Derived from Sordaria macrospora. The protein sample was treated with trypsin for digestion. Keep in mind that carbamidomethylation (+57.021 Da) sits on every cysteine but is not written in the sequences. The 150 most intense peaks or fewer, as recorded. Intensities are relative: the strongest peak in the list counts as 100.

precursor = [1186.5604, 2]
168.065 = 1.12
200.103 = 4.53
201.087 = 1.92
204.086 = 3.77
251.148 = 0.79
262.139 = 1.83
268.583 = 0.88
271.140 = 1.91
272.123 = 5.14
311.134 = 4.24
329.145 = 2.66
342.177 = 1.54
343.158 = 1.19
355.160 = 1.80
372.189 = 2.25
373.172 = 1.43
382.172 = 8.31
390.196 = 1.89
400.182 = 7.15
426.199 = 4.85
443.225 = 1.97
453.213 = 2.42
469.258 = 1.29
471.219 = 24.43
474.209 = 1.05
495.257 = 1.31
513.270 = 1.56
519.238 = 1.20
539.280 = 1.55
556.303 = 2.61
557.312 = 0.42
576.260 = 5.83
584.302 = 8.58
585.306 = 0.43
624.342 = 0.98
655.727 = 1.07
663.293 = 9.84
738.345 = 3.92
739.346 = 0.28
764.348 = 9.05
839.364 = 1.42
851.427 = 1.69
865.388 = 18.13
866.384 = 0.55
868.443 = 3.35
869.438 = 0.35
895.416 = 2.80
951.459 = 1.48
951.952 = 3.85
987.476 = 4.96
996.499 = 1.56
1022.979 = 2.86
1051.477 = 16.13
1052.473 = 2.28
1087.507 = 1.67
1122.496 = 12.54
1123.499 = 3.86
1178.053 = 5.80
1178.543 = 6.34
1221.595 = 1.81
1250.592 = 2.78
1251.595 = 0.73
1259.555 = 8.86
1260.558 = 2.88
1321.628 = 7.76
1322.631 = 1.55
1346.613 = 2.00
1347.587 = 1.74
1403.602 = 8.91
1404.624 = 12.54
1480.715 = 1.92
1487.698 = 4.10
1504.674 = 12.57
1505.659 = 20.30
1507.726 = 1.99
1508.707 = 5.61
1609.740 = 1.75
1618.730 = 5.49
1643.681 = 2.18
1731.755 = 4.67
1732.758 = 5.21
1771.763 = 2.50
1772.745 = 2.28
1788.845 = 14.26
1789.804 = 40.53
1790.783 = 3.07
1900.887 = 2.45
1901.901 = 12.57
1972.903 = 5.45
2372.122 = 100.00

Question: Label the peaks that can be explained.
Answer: 262.139 y2 +DK; 390.196 y3 +Q; 519.238 y4 +E; 576.260 y5 +G; 663.293 y6 +S; 764.348 y7 +T; 865.388 y8 +T; 1051.477 y9 +W; 1122.496 y10 +A; 1259.555 y11 +H; 1346.613 y12 +S; 1403.602 y13 +G; 1504.674 y14 +T; 1731.755 y16 +NI; 1788.845 y17 +G; 1901.901 y18 +I; 951.459 y18²⁺; 1972.903 y19 +A; 200.103 b3 +GAA; 329.145 b4 +E; 400.182 b5 +A; 471.219 b6 +A; 584.302 b7 +I; 868.443 b10 +GNI; 1250.592 b14; 1321.628 b15 +A; 1507.726 b16 +W; 372.189 y3-H2O; 373.172 y3-NH3; 1771.763 y17-NH3; 311.134 b4-H2O; 382.172 b5-H2O; 453.213 b6-H2O; 738.345 b9-NH3; 851.427 b10-NH3; 443.225 a6; 1178.053 precursor-NH3²⁺; 201.087 AE internal; 272.123 AAE internal; 343.158 AAEA internal; 585.306 b7 M+1; 739.346 b9-NH3 M+1; 866.384 y8 M+1; 869.438 b10 M+1; 1052.473 y9 M+1; 1123.499 y10 M+1; 1251.595 b14 M+1; 1260.558 y11 M+1; 1322.631 b15 M+1; 1732.758 y16 M+1

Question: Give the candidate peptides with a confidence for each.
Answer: GAAEAAIGNITGSHAWTTSGEQDK, 99%

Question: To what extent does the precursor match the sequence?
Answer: Referenced to the computed m/z of 1186.5593, the error is +0.9 ppm.

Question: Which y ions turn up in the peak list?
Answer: y2, y3, y4, y5, y6, y7, y8, y9, y10, y11, y12, y13, y14, y16, y17, y18 and y19.